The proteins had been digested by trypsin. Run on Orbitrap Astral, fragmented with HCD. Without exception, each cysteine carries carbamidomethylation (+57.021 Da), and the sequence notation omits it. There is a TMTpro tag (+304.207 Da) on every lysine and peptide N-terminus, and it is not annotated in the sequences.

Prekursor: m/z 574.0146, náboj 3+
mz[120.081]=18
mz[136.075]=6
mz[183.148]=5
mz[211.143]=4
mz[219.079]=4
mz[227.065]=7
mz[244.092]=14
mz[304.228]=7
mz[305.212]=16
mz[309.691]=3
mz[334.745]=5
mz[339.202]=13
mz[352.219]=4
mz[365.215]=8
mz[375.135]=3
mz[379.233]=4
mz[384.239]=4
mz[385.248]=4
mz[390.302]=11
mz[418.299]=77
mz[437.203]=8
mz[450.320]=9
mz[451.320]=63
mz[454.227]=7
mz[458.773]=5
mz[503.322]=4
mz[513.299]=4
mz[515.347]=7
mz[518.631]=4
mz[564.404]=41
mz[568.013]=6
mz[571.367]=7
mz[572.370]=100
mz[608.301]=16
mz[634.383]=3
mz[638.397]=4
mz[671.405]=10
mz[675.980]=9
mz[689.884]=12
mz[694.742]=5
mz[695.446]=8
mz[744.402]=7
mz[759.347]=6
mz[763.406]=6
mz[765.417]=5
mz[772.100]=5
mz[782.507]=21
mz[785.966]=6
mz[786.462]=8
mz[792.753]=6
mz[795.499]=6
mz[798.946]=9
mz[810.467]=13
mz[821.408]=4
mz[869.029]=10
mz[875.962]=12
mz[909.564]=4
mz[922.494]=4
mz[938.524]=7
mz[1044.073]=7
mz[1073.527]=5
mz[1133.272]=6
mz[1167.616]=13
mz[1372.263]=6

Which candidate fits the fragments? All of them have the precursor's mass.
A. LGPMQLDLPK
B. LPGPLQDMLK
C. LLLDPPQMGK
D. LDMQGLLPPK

The answer is LPGPLQDMLK, option B. Matched fragment ions of the b and y series: 3 for A, 9 for B, 2 for C and 2 for D.

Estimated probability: 99%
Fragment matches: 183.148: internal-PL-CO, 211.143: internal-PL, 244.092: internal-QD, 305.212: intact tag, 339.202: internal-PLQ, 365.215: internal-PGPL, 375.135: internal-QDM, 390.302: a1, 418.299: b1, 451.320: y1, 454.227: internal-PLQD, 515.347: b2, 564.404: y2, 568.013: parent-H2O(3+), 572.370: b3, 608.301: internal-PGPLQD, 695.446: y3, 782.507: b5, 810.467: y4, 938.524: y5